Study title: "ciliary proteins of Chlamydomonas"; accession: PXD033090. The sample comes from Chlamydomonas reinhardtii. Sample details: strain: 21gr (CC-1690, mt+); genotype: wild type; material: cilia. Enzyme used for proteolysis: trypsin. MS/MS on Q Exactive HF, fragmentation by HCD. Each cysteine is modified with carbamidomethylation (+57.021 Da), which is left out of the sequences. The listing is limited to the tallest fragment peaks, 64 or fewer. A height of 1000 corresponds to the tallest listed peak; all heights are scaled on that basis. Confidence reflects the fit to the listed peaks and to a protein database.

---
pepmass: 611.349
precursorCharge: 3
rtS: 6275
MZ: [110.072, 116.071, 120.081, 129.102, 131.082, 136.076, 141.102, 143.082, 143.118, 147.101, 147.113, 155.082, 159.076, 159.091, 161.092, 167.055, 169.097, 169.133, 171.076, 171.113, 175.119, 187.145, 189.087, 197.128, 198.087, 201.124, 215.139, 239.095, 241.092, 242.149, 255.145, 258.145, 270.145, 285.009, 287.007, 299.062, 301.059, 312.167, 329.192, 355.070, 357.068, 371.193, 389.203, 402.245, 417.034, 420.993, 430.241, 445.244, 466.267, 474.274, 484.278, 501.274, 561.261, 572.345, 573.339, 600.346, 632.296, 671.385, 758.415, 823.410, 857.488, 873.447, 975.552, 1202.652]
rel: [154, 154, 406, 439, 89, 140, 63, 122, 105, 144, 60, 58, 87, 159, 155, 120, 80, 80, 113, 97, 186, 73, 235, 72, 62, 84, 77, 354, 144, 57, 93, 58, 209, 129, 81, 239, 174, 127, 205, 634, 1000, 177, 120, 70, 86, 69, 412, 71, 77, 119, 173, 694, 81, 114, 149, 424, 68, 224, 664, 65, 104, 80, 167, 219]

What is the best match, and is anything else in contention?
STVTIKPTFVSAVATGPR
Certainty: 99%

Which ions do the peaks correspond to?
120.081: immonium F, 131.082: int. SA-CO, 143.118: int. AV-CO, 155.082: int. GP, 159.076: int. SA, 161.092: a2, 171.076: b2-H2O, 171.113: int. AV, 175.119: y1, 187.145: int. TI-CO, 189.087: b2, 197.128: int. TI-H2O, 201.124: int. TV, 215.139: int. TI, 242.149: int. AVA, 255.145: y2-NH3, 258.145: int. VSA, 270.145: b3-H2O, 312.167: y3-NH3, 329.192: y3, 371.193: b4-H2O, 389.203: b4, 430.241: y4, 445.244: int. PTFV, 474.274: int. KPTF, 484.278: b5-H2O, 501.274: y5, 600.346: y6, 671.385: y7, 758.415: y8, 857.488: y9, 975.552: b9, 1202.652: y12

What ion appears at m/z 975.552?
The signal at m/z 975.552 is annotated b9: the first 9 residues (STVTIKPTF), charge 1+.

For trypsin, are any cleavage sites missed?
No.